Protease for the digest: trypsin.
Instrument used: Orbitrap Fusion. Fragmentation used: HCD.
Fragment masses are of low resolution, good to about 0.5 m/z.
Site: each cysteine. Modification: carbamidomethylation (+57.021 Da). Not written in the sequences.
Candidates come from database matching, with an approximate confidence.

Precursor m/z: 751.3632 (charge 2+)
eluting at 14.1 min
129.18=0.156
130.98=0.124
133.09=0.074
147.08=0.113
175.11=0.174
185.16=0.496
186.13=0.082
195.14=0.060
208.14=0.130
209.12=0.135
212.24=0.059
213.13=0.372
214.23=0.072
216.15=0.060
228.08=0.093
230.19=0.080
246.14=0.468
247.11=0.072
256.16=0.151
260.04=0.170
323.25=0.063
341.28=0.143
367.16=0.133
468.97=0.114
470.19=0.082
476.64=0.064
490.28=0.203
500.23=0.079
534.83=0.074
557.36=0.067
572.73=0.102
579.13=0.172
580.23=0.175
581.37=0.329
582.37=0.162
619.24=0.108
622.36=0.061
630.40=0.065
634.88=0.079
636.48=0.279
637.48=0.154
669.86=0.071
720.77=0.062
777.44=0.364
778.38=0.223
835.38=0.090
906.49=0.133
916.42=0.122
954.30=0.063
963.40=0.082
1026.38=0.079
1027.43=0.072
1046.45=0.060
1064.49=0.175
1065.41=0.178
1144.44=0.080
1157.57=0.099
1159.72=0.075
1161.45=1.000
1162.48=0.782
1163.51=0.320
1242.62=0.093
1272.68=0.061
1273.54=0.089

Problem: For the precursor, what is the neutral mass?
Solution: 1500.712 Da, obtained as 2 × (m/z − 1.00728).

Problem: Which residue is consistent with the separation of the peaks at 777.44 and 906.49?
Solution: It works out to 129.05, which fits glutamate (E) (residue mass 129.04).

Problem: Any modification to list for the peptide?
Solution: No, none.

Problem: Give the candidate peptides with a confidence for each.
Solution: IVQPGTEGTEEDAR [almost certain, 99%]

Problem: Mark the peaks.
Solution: 175.11 y1+, 185.16 a2+, 195.14 b2-H2O+, 213.13 b2+, 228.08 y2-H2O+, 246.14 y2+, 323.25 b3-H2O+, 341.28 b3+, 490.28 y4+, 581.37 y11++, 619.24 y5+, 636.48 y12-H2O++, 777.44 y7+, 778.38 y7+ 13C, 906.49 y8+, 1046.45 y10-H2O+, 1064.49 y10+, 1144.44 y11-NH3+, 1161.45 y11+, 1162.48 y11+ 13C, 1272.68 y12-NH3+

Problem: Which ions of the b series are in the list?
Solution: b2 and b3.